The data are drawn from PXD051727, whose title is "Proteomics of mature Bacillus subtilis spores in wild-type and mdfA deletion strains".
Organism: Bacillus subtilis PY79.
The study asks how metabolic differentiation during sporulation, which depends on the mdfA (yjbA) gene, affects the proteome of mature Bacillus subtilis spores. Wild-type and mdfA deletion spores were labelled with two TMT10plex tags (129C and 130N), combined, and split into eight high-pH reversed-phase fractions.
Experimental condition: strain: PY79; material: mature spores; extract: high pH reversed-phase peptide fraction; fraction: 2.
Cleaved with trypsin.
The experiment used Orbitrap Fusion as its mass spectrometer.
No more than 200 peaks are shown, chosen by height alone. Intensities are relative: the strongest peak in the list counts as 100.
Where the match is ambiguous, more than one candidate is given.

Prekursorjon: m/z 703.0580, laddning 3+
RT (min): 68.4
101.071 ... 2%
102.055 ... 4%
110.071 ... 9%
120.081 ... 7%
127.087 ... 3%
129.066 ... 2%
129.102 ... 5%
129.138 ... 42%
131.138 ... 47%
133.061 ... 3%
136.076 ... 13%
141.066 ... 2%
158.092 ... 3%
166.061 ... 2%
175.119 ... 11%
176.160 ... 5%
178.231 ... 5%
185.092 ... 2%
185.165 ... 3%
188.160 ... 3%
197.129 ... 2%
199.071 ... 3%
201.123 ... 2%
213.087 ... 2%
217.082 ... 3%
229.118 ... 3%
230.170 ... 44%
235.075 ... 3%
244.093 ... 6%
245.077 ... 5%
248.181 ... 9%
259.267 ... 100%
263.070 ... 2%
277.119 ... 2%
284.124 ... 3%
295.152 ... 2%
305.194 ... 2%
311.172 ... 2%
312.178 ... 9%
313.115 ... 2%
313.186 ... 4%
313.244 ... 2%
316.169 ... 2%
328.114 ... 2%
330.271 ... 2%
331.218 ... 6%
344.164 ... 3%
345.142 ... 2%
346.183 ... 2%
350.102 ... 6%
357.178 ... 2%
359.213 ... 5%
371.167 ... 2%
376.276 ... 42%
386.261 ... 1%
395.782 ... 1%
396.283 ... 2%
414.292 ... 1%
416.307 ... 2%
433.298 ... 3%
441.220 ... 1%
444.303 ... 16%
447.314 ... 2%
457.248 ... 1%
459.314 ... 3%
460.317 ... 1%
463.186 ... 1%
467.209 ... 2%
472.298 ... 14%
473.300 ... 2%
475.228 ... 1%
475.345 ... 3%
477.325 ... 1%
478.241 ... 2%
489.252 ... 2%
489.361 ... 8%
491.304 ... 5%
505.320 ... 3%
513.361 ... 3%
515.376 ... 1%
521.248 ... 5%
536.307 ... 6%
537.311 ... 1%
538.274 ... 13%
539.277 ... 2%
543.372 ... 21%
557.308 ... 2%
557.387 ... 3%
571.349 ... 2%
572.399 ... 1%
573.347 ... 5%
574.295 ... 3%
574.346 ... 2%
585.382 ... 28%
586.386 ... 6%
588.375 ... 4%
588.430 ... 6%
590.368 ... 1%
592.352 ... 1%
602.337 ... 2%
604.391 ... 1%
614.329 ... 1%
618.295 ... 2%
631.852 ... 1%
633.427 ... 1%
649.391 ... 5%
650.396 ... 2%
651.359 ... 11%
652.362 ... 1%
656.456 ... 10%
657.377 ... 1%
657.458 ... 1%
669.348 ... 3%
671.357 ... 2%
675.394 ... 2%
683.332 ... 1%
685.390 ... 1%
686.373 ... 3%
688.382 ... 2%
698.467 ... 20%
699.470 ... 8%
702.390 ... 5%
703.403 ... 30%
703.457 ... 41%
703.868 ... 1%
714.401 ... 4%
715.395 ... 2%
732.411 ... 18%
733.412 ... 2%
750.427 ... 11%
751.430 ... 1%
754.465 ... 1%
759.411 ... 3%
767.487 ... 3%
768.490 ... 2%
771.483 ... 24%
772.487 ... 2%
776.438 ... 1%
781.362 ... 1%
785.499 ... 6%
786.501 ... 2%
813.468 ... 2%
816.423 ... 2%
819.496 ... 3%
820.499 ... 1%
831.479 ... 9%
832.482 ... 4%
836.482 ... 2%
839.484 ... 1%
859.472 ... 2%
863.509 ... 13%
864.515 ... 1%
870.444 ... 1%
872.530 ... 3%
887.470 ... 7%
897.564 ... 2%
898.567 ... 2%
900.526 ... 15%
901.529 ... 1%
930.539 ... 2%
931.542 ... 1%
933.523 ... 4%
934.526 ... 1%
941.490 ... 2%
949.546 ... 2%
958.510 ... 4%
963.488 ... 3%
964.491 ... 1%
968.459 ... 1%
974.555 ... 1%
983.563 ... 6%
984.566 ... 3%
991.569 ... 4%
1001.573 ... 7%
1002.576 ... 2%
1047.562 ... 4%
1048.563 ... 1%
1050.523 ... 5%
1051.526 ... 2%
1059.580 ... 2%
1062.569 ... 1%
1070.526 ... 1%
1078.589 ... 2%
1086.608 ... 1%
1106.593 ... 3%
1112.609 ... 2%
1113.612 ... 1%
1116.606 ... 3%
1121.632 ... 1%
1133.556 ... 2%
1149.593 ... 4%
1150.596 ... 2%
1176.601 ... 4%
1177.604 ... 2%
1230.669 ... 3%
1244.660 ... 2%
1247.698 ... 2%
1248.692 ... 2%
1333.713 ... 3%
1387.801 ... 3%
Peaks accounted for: 101.071 Q immonium, 102.055 E immonium, 110.071 H immonium, 129.138 reporter ion, 131.138 reporter ion, 158.092 y1-NH3, 175.119 y1, 230.170 whole tag, 295.152 y2-NH3, 312.178 y2, 331.218 b1, 345.142 TDQ internal, 357.178 DQL internal, 416.307 a2, 441.220 y3, 444.303 b2, 515.376 a3, 521.248 y4-NH3, 538.274 y4, 539.277 y4 isotope, 543.372 b3, 651.359 y5, 652.362 y5 isotope, 656.456 b4, 657.458 b4 isotope, 732.411 y6-H2O, 733.412 y6-H2O isotope, 750.427 y6, 751.430 y6 isotope, 771.483 b5, 772.487 b5 isotope, 863.509 y7, 864.515 y7 isotope, 872.530 a6, 900.526 b6, 901.529 b6 isotope, 958.510 b15-NH3 2+, 983.563 b7-H2O, 984.566 b7-H2O isotope, 991.569 y8, 1001.573 b7, 1002.576 b7 isotope, 1106.593 y9, 1116.606 b8, 1244.660 b9
Candidates:
  (tmt)-TIVLDETDQLVLPEHR (confident)
PTMs: a TMT 6/10/11-plex tag on the N-terminus; Theoretical neutral mass: 2106.1524 Da; Precursor mass error: -0.1 ppm; From protein: Probable ATP-dependent RNA helicase YfmL (yfmL, O34750); Organism: Bacillus subtilis; Order taken from the database: none